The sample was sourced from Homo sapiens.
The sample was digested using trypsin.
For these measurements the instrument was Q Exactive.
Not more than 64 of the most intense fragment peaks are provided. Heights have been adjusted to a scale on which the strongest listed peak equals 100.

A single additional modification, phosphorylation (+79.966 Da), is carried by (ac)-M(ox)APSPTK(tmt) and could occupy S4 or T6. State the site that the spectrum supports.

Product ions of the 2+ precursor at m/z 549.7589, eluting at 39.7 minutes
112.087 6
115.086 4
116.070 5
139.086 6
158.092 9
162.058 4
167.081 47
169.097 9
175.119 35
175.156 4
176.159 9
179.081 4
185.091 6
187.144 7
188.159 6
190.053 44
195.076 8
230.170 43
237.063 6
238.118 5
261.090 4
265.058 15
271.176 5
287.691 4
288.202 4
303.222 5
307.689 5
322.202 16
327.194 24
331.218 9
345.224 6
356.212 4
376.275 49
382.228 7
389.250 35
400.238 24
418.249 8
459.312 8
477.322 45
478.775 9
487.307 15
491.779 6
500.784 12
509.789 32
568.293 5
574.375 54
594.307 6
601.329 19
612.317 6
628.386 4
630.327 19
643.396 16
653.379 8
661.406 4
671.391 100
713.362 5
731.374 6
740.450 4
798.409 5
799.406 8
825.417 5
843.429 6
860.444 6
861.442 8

So it is S4: (ac)-M(ox)APS(ph)PTK(tmt). The evidence from y2 at 477.322 and y3 at 574.375 fits S4 and not T6.

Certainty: very strong, 99%
Assignments:
y1 +K(tmt) 376.275
y2 +T 477.322
y3 +P 574.375
b1 +(ac)-M(ox) 190.053
b2 +A 261.090
y2-H2O 459.312
y4-H3PO4 643.396
y4-H3PO4^2 322.202
y5-H3PO4 740.450
a1 162.058
intact tag 230.170